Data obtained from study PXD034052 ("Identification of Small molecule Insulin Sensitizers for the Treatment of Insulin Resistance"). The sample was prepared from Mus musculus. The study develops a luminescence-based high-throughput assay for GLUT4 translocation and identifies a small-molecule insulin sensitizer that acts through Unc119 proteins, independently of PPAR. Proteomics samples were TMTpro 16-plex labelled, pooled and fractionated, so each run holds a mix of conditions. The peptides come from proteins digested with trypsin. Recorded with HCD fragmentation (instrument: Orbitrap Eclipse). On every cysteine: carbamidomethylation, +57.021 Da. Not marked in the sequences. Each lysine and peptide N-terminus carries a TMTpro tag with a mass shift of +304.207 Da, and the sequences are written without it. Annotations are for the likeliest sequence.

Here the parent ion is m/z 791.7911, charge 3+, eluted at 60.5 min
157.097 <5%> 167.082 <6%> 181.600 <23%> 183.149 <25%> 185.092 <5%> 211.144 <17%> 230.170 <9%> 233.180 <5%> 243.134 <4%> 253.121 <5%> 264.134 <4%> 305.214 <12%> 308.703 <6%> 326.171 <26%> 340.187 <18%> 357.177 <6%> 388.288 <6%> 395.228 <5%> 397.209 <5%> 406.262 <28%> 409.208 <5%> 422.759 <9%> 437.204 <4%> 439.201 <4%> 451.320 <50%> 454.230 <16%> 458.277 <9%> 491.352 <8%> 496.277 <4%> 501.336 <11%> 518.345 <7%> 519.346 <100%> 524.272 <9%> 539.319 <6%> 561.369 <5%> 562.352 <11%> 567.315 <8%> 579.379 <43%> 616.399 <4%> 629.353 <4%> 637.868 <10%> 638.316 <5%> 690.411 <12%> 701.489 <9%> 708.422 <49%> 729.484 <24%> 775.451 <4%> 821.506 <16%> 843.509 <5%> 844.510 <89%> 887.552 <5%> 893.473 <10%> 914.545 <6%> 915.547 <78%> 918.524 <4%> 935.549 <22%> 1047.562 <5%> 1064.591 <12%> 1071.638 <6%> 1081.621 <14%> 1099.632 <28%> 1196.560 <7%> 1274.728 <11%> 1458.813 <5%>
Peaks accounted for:
y1 +K	451.320
y2 +Q	579.379
y3 +E	708.422
y4 +L	821.506
y5 +N	935.549
y6 +E	1064.591
y8 +PL	1274.728
y8++	637.868
y10 +PS	1458.813
b1 +T	406.262
b2 +L	519.346
b3 +P	616.399
b4 +I	729.484
b5 +D	844.510
b6 +A	915.547
b8 +PS	1099.632
y2-H2O	561.369
y2-NH3	562.352
y3-H2O	690.411
y5-NH3	918.524
y6-NH3	1047.562
y8-NH3++	629.353
b2-H2O	501.336
b8-H2O	1081.621
a2	491.352
a4	701.489
a6	887.552
a8	1071.638
internal-PS-CO	157.097
internal-PS-H2O	167.082
internal-LP-CO	183.149
internal-PS	185.092
internal-LP	211.144
internal-LE	243.134
internal-PID	326.171
internal-PLE	340.187
internal-LEN	357.177
internal-PSPL	395.228
internal-PIDA	397.209
internal-PLEN	454.230
internal-PSPLE	524.272
internal-PLENL	567.315
internal-PSPLEN	638.316
tag ion	305.214
Plausible peptides:
#1 TLPIDAPSPLENLEQK [99%]
PTMs: only the fixed ones | Calculated monoisotopic mass: 2372.3448 Da | Matched intensity: 86% | Bond coverage: 13 of 15 | Species: Mus musculus | Termini: one end was not made by the enzyme